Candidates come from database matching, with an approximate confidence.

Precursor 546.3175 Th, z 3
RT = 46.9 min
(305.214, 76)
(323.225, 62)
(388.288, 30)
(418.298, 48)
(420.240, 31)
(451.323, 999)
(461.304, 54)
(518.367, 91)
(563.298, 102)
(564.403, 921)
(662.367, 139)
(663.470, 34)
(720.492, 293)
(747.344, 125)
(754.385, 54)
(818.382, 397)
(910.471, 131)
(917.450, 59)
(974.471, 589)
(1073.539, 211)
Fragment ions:
- y1, 451.323
- y2, 564.403
- y3, 663.470
- y4, 720.492
- b6, 747.344
- b7, 818.382
- b8, 917.450
- b9, 974.471
- b10, 1073.539
- b7-CH4SO, 754.385
- b9-CH4SO, 910.471
- whole tag, 305.214
Top hit: DM(+15.99)RQTVAVGVIK(+304.21)
Reliability: 99%
Formula: C64[13C]7H126N18[15N]2O21S
Theoretical neutral mass: 1635.9303 Da
Mass error: +0.2 ppm
Backbone bonds with an ion: 6 of 11
Order taken from the database: D1-V6

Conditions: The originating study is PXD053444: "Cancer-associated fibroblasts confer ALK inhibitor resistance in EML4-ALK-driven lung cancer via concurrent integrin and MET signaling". Biological source: Homo sapiens. The sample: run type: fraction series; extract: whole proteome (no phospho-enrichment); tmt channels: vehicle (DMSO) or ALK inhibitor (AL1), monoculture or coculture with fibroblasts, 4 replicates each; fraction: 13. Digestion was done with trypsin. Spectra were acquired on Q Exactive.